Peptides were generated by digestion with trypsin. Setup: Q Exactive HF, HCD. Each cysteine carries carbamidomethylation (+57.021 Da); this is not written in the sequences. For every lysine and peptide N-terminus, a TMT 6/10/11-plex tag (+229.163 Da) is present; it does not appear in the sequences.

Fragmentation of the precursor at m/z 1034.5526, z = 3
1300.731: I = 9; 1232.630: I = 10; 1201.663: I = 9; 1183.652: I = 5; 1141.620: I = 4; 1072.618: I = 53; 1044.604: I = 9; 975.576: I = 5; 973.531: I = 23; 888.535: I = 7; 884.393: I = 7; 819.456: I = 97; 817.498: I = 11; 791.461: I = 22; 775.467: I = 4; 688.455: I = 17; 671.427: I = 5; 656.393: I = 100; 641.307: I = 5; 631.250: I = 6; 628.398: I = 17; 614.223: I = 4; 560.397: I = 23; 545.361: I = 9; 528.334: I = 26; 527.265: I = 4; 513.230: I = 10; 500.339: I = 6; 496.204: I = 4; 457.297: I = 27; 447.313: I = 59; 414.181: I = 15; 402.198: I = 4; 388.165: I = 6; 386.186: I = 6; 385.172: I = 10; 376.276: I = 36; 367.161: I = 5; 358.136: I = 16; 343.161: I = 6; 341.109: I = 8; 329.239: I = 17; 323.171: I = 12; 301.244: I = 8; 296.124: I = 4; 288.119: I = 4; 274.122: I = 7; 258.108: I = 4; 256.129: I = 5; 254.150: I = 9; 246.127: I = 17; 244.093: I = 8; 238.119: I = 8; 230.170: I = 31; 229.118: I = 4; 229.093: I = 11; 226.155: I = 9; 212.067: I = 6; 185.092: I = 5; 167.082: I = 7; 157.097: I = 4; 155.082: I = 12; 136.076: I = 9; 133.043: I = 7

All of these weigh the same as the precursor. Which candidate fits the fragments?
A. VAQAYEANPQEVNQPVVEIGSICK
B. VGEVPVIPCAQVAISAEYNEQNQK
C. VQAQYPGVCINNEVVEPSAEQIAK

The answer is VQAQYPGVCINNEVVEPSAEQIAK, option C. How many b and y ions does each candidate match? 3 for A, 3 for B and 16 for C.

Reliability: firm
Peaks accounted for: 133.043 = Imm-C(cam), 136.076 = Imm-Y, 155.082 = internal-PG, 157.097 = internal-GV, 167.082 = internal-PS-H2O, 185.092 = internal-PS, 229.093 = internal-NN, 229.118 = internal-EV, 230.170 = cleaved tag, 238.119 = internal-PSA-H2O, 244.093 = internal-NE, 246.127 = internal-CI-CO, 254.150 = internal-PGV, 256.129 = internal-PSA, 258.108 = internal-EQ, 274.122 = internal-CI, 288.119 = internal-SAE, 301.244 = a1, 329.239 = b1, 343.161 = internal-NEV, 358.136 = internal-NNE, 376.276 = y1, 385.172 = internal-EPSA, 388.165 = internal-CIN, 414.181 = internal-PGVC, 447.313 = y2, 457.297 = b2, 500.339 = a3, 513.230 = internal-PSAEQ, 527.265 = internal-PGVCI, 528.334 = b3, 560.397 = y3, 628.398 = a4, 641.307 = internal-PGVCIN, 656.393 = b4, 671.427 = y4-NH3, 688.455 = y4, 791.461 = a5, 817.498 = y5, 819.456 = b5, 888.535 = y6, 973.531 = b7, 975.576 = y7, 1183.652 = y9-H2O, 1201.663 = y9, 1232.630 = b9, 1300.731 = y10